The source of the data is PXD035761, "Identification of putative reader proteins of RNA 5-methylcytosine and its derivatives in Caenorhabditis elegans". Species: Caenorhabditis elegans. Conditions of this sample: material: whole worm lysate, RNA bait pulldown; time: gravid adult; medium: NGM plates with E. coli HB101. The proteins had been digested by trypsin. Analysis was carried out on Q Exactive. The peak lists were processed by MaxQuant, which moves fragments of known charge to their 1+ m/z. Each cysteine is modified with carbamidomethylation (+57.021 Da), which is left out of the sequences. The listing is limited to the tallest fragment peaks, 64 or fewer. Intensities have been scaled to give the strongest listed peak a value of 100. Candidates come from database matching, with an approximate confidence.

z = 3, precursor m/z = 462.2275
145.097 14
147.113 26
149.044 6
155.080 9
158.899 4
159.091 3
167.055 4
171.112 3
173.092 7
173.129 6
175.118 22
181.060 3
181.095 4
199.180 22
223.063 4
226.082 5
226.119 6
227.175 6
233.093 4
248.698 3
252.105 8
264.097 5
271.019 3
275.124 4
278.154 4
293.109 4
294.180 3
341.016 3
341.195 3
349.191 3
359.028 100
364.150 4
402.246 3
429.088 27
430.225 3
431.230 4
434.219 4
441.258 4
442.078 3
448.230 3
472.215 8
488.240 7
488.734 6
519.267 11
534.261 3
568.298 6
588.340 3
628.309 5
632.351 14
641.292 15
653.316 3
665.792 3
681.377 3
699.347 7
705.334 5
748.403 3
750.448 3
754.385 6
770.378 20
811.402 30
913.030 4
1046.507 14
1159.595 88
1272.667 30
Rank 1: ENMESLIHHFK (90%)
Theoretical neutral mass: 1383.6605 Da; Precursor error: +0.1 ppm; Bond coverage: 6 of 10; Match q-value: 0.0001; Order taken from the database: N2-E4, S5-L6
Peak labels: y1 147.113, y2 294.180, y4 568.298, y5 681.377, y5++ 341.195, y7++ 441.258, y10++ 628.309, b2-H2O 226.082